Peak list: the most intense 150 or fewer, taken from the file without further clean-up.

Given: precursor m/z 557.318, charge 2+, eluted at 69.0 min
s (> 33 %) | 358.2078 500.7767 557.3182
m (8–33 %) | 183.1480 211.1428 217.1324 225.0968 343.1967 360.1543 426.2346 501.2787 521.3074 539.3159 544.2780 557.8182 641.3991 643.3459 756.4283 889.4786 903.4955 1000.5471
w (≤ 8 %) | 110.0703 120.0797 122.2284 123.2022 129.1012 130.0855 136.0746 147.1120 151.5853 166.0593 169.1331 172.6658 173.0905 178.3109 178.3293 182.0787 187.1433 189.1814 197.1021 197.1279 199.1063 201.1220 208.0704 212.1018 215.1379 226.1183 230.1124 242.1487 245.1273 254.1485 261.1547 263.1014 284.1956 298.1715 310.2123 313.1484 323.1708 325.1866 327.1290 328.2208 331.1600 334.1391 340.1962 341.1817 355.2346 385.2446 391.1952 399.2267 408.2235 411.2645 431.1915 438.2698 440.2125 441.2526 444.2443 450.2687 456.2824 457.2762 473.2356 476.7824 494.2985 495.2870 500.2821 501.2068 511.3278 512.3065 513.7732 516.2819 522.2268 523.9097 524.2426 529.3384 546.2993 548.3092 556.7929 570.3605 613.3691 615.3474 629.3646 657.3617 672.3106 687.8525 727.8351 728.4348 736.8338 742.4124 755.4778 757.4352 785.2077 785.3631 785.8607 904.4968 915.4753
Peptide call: LPFDALVPNK
Estimated probability: 99%
Alternative assignments: none
Formula: C53H84N12O14
Calculated monoisotopic mass: 1112.6230 Da
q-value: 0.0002
Order not fixed by the main ion series: none
Fragment matches:
147.1120	y1
261.1547	y2
457.2762	y4
570.3605	y5
641.3991	y6
903.4955	y8
1000.5471	y9
500.7767	y9++
211.1428	b2
358.2078	b3
473.2356	b4
544.2780	b5
657.3617	b6
756.4283	b7
129.1012	y1-H2O
130.0855	y1-NH3
341.1817	y3-NH3
340.1962	b3-H2O
183.1480	a2
516.2819	a5
629.3646	a6
728.4348	a7
548.3092	parent-H2O++
557.3182	parent++
169.1331	internal VP-CO
197.1279	internal VP
212.1018	internal PN
217.1324	internal PF-CO
245.1273	internal PF
263.1014	internal FD
284.1956	internal ALV
310.2123	internal LVP
334.1391	internal FDA
360.1543	internal PFD
399.2267	internal DALV
431.1915	internal PFDA
643.3459	internal PFDALV
120.0797	F immonium
501.2787	y9++ M+1
557.8182	parent++ M+1
757.4352	b7 M+1
904.4968	y8 M+1

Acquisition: Species listed for the study: Yarrowia lipolytica and Rhodotorula toruloides. Experimental condition: strain: IFO0880; material: cells; method: label-free data-dependent acquisition, Orbitrap Fusion Lumos. Proteins were cut into peptides with trypsin. Fragmented using HCD.